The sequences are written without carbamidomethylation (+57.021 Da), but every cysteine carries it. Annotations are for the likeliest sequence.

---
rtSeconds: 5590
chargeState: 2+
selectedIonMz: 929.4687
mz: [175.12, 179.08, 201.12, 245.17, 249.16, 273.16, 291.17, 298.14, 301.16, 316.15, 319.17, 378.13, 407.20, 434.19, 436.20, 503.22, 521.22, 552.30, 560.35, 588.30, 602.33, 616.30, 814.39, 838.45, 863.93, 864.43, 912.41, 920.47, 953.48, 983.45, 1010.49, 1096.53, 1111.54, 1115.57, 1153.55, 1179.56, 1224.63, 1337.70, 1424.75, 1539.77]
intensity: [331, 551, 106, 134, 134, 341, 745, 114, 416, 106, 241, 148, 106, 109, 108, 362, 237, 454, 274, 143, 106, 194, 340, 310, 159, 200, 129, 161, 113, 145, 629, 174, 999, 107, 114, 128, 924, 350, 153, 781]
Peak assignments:
  560.35 y5
  838.45 y7
  920.47 precursor-H2O 2+
  953.48 y8
  1010.49 y9
  1111.54 y10
  1224.63 y11
  1337.70 y12
  1424.75 y13
Candidate sequences:
* (carb)-LYNSILTGDYDSAVRK | tentative

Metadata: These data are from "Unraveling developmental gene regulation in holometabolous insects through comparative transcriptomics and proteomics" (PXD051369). Organism: Bombyx mori. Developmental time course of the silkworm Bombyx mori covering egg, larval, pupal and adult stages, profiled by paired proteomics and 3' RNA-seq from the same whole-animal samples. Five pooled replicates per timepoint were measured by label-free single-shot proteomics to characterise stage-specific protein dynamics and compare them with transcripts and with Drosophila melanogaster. Experimental condition: material: whole animal; time: pupa, day 3 post-pupation; stage: pupa. The peptides result from digestion with trypsin. Note that the data were acquired on Orbitrap Exploris 480 with HCD fragmentation.